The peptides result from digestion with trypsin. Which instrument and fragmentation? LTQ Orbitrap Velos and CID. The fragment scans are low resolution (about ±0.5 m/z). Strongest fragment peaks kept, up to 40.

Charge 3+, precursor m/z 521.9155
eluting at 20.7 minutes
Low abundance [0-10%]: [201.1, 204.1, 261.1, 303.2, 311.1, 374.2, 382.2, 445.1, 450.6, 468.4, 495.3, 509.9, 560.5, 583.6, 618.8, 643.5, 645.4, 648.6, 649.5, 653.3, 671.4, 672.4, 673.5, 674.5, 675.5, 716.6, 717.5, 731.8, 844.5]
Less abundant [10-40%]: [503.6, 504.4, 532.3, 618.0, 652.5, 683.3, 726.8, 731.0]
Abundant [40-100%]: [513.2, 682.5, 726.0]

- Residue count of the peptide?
  It has 13 residues.

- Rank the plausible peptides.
  LSEDIAC(pam)EQKDNK
Estimated probability: 99%

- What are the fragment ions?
  261.1  y2
468.4  y7++
503.6  y8++
560.5  y9++
618.0  y10++
682.5  y11++
726.0  y12++
201.1  b2
445.1  b4
652.5  b11++

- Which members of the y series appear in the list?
  y2, y7, y8, y9, y10, y11 and y12.

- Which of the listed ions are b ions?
  b2, b4 and b11.